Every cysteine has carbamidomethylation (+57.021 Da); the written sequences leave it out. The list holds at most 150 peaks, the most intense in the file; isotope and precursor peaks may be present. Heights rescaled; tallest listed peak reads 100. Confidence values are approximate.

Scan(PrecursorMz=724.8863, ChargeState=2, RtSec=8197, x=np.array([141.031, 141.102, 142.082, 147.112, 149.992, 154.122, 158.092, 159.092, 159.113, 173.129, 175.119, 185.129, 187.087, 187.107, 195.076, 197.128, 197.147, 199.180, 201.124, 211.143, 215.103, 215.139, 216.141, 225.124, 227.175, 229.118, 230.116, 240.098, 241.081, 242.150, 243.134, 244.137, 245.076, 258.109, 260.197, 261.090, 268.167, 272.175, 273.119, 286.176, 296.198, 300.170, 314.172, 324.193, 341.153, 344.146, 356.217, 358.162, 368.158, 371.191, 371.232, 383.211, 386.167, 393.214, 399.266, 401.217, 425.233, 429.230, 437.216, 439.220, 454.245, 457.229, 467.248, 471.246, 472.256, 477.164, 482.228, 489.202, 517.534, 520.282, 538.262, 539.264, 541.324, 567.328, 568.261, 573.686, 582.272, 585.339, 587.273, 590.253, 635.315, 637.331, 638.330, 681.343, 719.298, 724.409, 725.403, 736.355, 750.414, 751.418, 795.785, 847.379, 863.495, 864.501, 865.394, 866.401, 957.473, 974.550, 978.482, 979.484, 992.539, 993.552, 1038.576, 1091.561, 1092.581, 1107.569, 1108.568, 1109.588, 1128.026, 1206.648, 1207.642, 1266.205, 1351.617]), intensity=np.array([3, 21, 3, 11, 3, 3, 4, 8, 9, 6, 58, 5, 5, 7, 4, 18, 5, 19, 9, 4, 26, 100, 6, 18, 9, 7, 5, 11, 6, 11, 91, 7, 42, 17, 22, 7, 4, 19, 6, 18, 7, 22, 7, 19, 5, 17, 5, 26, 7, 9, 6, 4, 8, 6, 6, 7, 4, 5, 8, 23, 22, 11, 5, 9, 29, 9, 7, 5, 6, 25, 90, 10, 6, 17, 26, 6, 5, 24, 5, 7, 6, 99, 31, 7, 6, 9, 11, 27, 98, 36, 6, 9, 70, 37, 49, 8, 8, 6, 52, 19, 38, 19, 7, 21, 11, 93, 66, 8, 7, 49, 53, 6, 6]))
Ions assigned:
ion	m/z
y1	175.119
y3	437.216
y4	538.262
y5	637.331
y6	750.414
y7	863.495
y8	992.539
y9	1107.569
b2	243.134
b4	457.229
y1-NH3	158.092
y2-NH3	273.119
b2-H2O	225.124
b3-H2O	324.193
b4-H2O	439.220
b5-H2O	568.261
b6-H2O	681.343
a2	215.139
internal VT-CO	173.129
internal VD-CO	187.107
internal LL-CO	199.180
internal VT	201.124
internal VD	215.103
internal LL	227.175
internal DE	245.076
internal VDE	344.146
internal ELL	356.217
internal DEL	358.162
internal DELL	471.246
a2 iso1	216.141
b2 iso1	244.137
y4 iso1	539.264
y5 iso1	638.330
y6 iso1	751.418
y7 iso1	864.501
y8 iso1	993.552
y9 iso1	1108.568
Top candidate: ELVDELLVTFDR
Chance of being right: 0.99
Modifications: none
Chemical formula: C65H105N15O22
Theoretical neutral mass: 1447.7559 Da
Backbone bonds with an ion: 9 of 11
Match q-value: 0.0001
From protein: DNA replication and repair protein RecF (recF, Q6MRR9)
Location: 132-143
Order not fixed by the main ion series: E1-L2, F10-D11

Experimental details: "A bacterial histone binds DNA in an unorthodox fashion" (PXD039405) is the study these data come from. Sample details: organism: Bdellovibrio bacteriovorus; material: cells; extract: whole cell extract; method: Q Exactive, HCD, 120 min gradient. The protease here was trypsin. Acquired with HCD fragmentation.